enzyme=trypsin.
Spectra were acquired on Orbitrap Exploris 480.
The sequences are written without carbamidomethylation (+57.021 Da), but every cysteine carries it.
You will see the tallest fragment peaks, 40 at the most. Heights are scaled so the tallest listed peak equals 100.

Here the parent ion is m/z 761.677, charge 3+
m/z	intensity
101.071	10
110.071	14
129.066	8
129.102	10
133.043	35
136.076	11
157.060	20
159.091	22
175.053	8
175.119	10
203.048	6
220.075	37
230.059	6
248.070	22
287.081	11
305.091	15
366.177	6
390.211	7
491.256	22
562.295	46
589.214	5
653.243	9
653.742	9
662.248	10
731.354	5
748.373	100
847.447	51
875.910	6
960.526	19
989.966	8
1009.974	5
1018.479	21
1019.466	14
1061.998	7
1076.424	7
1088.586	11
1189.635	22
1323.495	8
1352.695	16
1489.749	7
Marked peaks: {"175.119": "y1 +R", "390.211": "y3 +TN", "491.256": "y4 +T", "562.295": "y5 +A", "748.373": "y6 +W", "847.447": "y7 +V", "960.526": "y8 +I", "1088.586": "y9 +Q", "1189.635": "y10 +T", "1352.695": "y11 +Y", "1489.749": "y12 +H", "989.966": "y16 2+", "1018.479": "y17 2+ +G", "1061.998": "y18 2+ +S", "248.070": "b2 +CS", "305.091": "b3 +G", "1323.495": "b11", "662.248": "b11 2+", "366.177": "y6-NH3 2+", "230.059": "b2-H2O", "287.081": "b3-H2O", "589.214": "b10-H2O 2+", "653.243": "b11-H2O 2+", "653.742": "b11-NH3 2+", "133.043": "a1", "220.075": "a2", "101.071": "Q immonium", "110.071": "H immonium", "136.076": "Y immonium", "159.091": "W immonium"}
Rank 1: CSGPMCTHYTQIVWATTNR, 99%
Modifications: only the fixed ones
Theoretical neutral mass: 2282.0031 Da
Intensity explained: 87%
Bond coverage: 14 of 18
Precursor neutral mass: 2282.009 Da
Order not shown by the fragments: P4-T7, T17-N18